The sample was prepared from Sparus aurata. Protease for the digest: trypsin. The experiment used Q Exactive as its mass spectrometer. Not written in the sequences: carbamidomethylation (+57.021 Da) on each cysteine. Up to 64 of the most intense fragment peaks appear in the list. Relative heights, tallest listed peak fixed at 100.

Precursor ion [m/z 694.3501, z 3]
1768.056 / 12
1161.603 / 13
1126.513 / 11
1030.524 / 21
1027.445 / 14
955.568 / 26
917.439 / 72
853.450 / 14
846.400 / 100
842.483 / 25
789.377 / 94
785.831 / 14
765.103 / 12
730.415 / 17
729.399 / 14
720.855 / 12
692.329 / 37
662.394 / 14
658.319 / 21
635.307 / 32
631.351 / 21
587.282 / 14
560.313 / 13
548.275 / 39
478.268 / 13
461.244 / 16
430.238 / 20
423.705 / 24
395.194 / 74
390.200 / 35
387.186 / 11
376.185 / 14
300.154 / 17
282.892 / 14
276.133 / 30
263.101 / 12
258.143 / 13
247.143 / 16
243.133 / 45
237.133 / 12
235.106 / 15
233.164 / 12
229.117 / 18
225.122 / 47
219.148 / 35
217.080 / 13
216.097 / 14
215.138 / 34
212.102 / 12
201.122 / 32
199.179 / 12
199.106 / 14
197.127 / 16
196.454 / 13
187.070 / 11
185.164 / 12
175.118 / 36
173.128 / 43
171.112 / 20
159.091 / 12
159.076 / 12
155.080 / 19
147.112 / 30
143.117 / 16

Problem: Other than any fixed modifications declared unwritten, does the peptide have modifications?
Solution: The answer is yes: acetylation on the N-terminus.

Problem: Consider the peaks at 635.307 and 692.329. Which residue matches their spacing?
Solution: The difference is 57.022, which corresponds to glycine (G), residue mass 57.021.

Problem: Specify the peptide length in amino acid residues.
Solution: 21 residues in total.

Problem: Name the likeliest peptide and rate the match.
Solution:
1) (ac)-SLFQSALDFLAGPGSSGAASR: confident, 99%

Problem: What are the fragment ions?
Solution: 846.400 (y10), 789.377 (y9), 395.194 (y9++), 917.439 (y11), 225.122 (b2-H2O), 243.133 (b2), 548.275 (y6), 692.329 (y8), 175.118 (y1), 390.200 (b3), 215.138 (a2), 635.307 (y7), 201.122 (int(LD-CO)), 276.133 (int(FQ)), 423.705 (y10++), 1030.524 (y12), 658.319 (b6-H2O), 155.080 (int(GP)), 229.117 (int(LD)), 300.154 (int(ALD)), 461.244 (y5), 235.106 (int(DF-CO)), 587.282 (b5-H2O), 216.097 (int(QS)), 376.185 (int(LDF)), 159.076 (int(SA)), 263.101 (int(DF)), 212.102 (int(GPG)), 387.186 (int(SALD))

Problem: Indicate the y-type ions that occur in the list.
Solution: y1, y5, y6, y7, y8, y9, y10, y11 and y12.